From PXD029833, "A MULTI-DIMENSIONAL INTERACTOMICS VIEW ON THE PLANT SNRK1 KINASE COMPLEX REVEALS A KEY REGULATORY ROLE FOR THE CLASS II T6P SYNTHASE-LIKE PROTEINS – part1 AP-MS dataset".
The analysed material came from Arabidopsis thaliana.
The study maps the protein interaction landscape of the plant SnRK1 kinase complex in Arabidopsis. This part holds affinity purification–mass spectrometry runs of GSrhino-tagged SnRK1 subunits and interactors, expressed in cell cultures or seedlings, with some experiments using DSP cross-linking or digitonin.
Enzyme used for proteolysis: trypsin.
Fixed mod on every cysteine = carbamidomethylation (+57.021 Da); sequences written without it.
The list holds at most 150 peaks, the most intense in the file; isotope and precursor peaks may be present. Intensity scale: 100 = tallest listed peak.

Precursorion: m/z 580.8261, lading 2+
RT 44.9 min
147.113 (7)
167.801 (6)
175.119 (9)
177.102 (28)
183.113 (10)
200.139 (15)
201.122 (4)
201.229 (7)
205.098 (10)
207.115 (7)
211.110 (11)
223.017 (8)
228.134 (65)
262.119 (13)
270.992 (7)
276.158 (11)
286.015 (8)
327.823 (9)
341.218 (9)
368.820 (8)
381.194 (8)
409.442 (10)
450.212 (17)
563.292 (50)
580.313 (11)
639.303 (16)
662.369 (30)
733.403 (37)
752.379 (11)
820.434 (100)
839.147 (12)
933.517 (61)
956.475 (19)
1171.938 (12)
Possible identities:
- LNLSAVIMGSR (high)
Cleavages seen: 7 of 10 | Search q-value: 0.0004 | Observed mass: 1159.638 Da
Peaks accounted for: 175.119 = y1 | 183.113 = internal LS-H2O | 200.139 = a2 | 201.122 = internal LS | 211.110 = b2-NH3 | 228.134 = b2 | 341.218 = b3 | 450.212 = y4 | 563.292 = y5 | 662.369 = y6 | 733.403 = y7 | 820.434 = y8 | 933.517 = y9